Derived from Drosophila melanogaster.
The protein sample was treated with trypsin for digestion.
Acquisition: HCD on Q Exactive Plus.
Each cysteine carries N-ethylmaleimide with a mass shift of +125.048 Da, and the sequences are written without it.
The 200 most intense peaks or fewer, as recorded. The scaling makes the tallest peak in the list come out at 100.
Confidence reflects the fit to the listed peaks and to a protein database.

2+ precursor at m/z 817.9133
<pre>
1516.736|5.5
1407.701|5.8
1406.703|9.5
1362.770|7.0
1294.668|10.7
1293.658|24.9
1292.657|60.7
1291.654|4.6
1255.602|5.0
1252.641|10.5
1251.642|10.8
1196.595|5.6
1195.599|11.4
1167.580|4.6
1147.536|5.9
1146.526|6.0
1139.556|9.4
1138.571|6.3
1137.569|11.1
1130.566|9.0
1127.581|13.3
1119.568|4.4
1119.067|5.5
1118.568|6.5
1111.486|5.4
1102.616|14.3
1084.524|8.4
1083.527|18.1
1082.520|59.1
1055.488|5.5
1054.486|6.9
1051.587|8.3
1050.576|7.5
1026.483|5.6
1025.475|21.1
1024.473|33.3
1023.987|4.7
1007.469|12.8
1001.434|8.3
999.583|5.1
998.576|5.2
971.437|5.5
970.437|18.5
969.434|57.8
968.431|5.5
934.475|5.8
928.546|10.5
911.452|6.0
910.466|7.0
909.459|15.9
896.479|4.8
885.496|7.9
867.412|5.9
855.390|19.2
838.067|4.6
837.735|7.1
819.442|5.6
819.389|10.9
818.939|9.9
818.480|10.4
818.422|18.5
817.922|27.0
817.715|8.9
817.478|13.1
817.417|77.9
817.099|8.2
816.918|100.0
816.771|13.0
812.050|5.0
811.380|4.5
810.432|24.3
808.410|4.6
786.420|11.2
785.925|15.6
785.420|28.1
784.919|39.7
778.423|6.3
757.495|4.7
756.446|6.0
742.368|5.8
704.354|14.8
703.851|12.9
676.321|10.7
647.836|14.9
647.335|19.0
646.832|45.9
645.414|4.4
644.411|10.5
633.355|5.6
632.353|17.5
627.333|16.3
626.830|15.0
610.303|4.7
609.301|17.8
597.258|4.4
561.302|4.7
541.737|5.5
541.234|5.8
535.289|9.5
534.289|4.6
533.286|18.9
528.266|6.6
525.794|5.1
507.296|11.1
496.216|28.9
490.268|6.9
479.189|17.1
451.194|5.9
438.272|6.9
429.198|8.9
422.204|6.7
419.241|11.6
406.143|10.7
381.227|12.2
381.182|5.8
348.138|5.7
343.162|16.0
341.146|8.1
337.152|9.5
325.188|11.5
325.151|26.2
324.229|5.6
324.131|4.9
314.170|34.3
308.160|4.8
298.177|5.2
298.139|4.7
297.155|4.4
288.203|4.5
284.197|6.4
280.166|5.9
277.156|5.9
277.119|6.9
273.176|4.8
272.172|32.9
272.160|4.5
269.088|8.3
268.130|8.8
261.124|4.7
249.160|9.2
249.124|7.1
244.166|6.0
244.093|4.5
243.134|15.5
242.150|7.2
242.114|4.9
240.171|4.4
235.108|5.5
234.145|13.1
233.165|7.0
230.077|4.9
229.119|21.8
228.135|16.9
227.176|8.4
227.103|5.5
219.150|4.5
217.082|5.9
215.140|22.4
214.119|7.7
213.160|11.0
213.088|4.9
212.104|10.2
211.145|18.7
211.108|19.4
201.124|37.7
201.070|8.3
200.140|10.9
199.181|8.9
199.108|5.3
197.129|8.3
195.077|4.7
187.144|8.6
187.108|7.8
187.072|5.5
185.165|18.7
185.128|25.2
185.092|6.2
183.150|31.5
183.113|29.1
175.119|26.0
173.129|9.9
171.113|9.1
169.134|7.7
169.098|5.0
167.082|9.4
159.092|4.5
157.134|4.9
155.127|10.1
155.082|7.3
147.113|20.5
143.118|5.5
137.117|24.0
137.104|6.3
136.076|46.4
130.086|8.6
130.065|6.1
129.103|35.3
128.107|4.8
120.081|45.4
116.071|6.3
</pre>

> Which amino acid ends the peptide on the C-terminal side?
Arginine (R).

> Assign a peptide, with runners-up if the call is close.
EVNPILNCVVDER(+10.01)
Estimated confidence: high
Next best: none close

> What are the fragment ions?
185.13 (y1) | 201.12 (a2) | 211.11 (b2-H2O) | 229.12 (b2) | 314.17 (y2) | 324.23 (int PIL) | 325.15 (b3-H2O) | 325.19 (int NPI) | 343.16 (b3) | 422.20 (b4-H2O) | 429.20 (y3) | 438.27 (int NPIL) | 528.27 (y4) | 535.29 (b5-H2O) | 627.33 (y5) | 646.83 (y10++) | 647.34 (y10++ isotope) | 647.84 (y10++ 2nd isotope) | 703.85 (y11++) | 704.35 (y11++ isotope) | 855.39 (y6) | 969.43 (y7) | 970.44 (y7 isotope) | 971.44 (y7 2nd isotope) | 1082.52 (y8) | 1083.53 (y8 isotope) | 1084.52 (y8 2nd isotope) | 1195.60 (y9) | 1196.60 (y9 isotope) | 1292.66 (y10) | 1293.66 (y10 isotope) | 1294.67 (y10 2nd isotope) | 1406.70 (y11) | 1407.70 (y11 isotope)